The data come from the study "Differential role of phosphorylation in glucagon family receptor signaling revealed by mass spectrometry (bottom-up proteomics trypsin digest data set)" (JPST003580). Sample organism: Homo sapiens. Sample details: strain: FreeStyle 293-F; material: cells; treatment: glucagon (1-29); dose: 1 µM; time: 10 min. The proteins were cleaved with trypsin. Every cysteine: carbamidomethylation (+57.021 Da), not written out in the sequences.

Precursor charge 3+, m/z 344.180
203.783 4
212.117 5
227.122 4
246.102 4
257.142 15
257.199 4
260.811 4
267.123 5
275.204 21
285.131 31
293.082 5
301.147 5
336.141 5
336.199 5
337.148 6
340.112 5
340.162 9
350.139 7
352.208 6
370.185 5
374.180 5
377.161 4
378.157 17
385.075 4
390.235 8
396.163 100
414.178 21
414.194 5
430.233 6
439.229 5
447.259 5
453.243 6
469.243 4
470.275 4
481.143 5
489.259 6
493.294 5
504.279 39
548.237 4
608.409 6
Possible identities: {"HFELGGDKK": 0.99}
Intensity explained: 61% | Bonds covered: 6 of 8 | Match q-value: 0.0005 | Order not shown by the fragments: H1-F2
Peak annotations: 257.142 a(2); 257.199 y(2)-18; 267.123 b(2)-18; 275.204 y(2); 285.131 b(2); 390.235 y(3); 396.163 b(3)-18; 414.178 b(3); 430.233 y(4)-17; 447.259 y(4); 504.279 y(5)